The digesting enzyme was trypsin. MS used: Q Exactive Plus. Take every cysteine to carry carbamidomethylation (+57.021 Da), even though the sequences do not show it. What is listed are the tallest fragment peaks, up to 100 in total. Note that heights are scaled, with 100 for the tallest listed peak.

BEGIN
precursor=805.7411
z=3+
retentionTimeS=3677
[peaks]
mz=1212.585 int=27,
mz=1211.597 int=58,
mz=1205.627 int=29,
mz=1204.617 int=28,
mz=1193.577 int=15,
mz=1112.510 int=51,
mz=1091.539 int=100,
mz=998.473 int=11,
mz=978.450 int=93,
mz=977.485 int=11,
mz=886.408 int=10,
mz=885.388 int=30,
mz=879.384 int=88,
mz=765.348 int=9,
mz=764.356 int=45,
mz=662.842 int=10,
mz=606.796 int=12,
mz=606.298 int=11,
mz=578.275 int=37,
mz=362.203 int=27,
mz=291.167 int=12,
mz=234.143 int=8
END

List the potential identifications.
EGLLDNQDINVIIVDWSEAGSK
Match confidence: almost certain, 99%

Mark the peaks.
y2 = 234.143, y3 = 291.167, y4 = 362.203, y6 = 578.275, y7 = 764.356, y8 = 879.384, b8 = 885.388, y9 = 978.450, b9 = 998.473, y10 = 1091.539, b10 = 1112.510, b11-H2O = 1193.577, y11 = 1204.617, y11 iso1 = 1205.627, b11 = 1211.597

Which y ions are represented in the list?
y2, y3, y4, y6, y7, y8, y9, y10 and y11.

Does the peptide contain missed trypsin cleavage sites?
Missed cleavages: none.

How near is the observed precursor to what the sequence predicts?
Calculated m/z: 805.7395; error: +2.0 ppm.